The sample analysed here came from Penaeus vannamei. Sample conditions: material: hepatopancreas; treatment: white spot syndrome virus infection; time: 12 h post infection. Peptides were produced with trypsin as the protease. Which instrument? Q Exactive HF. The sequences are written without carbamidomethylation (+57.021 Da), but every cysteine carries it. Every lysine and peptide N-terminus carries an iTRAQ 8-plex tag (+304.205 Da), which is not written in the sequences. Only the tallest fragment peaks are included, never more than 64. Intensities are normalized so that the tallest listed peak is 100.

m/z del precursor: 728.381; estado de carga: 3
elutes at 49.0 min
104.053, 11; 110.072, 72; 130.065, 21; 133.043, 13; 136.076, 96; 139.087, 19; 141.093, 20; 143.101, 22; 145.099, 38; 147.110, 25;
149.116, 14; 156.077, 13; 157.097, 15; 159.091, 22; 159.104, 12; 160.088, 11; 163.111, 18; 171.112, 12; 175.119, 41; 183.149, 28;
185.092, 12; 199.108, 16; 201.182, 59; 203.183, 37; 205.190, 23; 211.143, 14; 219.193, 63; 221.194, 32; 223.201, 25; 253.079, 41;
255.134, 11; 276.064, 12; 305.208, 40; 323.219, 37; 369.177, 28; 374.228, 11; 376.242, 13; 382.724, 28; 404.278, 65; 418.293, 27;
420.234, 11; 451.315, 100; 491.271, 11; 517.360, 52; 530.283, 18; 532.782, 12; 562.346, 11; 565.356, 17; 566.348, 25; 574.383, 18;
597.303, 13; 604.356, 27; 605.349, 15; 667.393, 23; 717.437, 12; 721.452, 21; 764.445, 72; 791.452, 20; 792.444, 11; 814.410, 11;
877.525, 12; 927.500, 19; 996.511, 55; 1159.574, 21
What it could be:
1. VLGFCDYM[Oxidation]LPTDK (confident, 99%)
Cleavages seen: 11 of 12
Precursor neutral mass: 2182.121 Da
Order not fixed by the main ion series: C5-D6
Interpreted peaks:
  104.053 imm. M
  133.043 imm. C(cam)
  136.076 imm. Y
  305.208 intact tag
  382.724 y4^2
  404.278 b1
  451.315 y1
  517.360 b2
  566.348 y2
  574.383 b3
  667.393 y3
  721.452 b4
  764.445 y4
  877.525 y5
  996.511 b6
  1159.574 b7